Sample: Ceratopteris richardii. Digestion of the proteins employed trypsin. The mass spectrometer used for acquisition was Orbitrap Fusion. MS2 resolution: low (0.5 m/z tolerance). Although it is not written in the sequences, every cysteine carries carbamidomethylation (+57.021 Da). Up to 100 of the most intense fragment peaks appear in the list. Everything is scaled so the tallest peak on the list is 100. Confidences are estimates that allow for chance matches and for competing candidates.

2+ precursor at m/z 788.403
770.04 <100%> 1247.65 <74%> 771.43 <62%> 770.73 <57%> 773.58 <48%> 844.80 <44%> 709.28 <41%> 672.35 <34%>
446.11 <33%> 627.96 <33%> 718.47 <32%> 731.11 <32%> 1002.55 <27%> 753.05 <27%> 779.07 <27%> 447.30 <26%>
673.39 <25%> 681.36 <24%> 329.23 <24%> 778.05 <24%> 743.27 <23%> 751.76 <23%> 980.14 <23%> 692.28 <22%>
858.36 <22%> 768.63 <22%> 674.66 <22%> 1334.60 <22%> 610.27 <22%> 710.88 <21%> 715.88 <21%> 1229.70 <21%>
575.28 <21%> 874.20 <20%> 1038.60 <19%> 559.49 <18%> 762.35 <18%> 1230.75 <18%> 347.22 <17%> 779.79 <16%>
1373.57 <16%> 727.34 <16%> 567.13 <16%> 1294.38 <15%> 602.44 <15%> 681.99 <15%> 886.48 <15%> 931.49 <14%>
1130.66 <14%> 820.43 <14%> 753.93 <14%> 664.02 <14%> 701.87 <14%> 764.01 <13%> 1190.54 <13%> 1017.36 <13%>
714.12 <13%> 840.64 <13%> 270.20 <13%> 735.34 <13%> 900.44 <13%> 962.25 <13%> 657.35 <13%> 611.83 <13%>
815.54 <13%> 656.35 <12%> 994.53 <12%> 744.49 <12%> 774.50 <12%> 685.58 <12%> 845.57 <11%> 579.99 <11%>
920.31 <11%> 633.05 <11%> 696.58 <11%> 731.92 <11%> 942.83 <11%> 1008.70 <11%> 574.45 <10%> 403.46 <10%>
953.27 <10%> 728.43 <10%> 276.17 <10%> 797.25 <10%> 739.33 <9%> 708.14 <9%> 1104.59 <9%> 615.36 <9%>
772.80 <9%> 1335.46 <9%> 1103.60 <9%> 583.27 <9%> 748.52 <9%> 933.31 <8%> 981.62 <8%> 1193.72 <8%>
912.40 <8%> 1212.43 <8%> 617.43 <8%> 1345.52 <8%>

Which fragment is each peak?
347.22 -> y3; 446.11 -> y4; 559.49 -> y5; 672.35 -> y6; 743.27 -> y7; 844.80 -> y8; 931.49 -> y9; 1002.55 -> y10; 1103.60 -> y11; 1190.54 -> y12; 1247.65 -> y13; 329.23 -> b3; 1017.36 -> b11; 1130.66 -> b12; 1229.70 -> b13; 1212.43 -> b13-NH3; 617.43 -> a7; 1230.75 -> b13 M+1

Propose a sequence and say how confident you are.
NDVGSTASTAILVGDR [99%]

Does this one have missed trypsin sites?
None present.

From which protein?
protein-serine/threonine phosphatase (KP509_13G081500, A0A8T2TF53), residues 118 to 133.